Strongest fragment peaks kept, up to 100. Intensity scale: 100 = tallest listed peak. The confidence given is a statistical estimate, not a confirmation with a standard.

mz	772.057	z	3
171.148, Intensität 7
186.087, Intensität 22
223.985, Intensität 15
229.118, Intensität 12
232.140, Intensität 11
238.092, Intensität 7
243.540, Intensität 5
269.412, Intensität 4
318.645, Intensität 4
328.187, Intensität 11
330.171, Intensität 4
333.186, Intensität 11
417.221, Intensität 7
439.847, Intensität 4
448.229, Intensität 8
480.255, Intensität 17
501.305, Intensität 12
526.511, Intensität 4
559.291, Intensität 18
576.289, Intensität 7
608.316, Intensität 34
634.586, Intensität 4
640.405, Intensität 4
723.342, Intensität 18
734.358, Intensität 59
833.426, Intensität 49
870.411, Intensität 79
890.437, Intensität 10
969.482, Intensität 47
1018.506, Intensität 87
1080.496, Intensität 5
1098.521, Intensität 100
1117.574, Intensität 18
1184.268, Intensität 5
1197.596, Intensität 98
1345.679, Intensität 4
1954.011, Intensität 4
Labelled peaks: y2 at 232.14 | y3 at 333.19 | y4 at 480.26 | y5 at 608.32 | y6 at 723.34 | y7 at 870.41 | y8 at 969.48 | y9 at 1098.52 | y10 at 1197.60 | b2 at 238.09 | b4 at 448.23 | b6 at 576.29 | b8 at 734.36 | b9 at 833.43 | b9 2+ at 417.22 | b11 at 1018.51 | b12 at 1117.57 | b12 2+ at 559.29 | b14 at 1345.68 | int GQ at 186.09 | int VE at 229.12 | int VVE at 328.19
Peptide candidates:
  [Carbamyl]-GHPIGATGVGQVVEVFDQFTGR	probable, 85%
Modified residues: carbamylation on the N-terminus
Calculated monoisotopic mass: 2313.1502 Da
Explained intensity: 89%
Protein: Acetoacetyl-CoA thiolase (NVIE_020330, A0A060HM92)
Location: 332-353
Stretches of unproven order: G1-H2, P3-I4, G5-A6, T7-G8, G10-Q11, G21-R22

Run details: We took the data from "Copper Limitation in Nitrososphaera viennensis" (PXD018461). Sample species: Nitrososphaera viennensis EN76. Experimental condition: strain: EN76; material: cells; treatment: copper limitation (TETA chelator); time: 13 days; extract: TRIzol protein extract. Digestion protease: trypsin. MS used: Q Exactive Plus. Peaks come from MaxQuant's processed lists, in which most multiply charged fragments are given as 1+.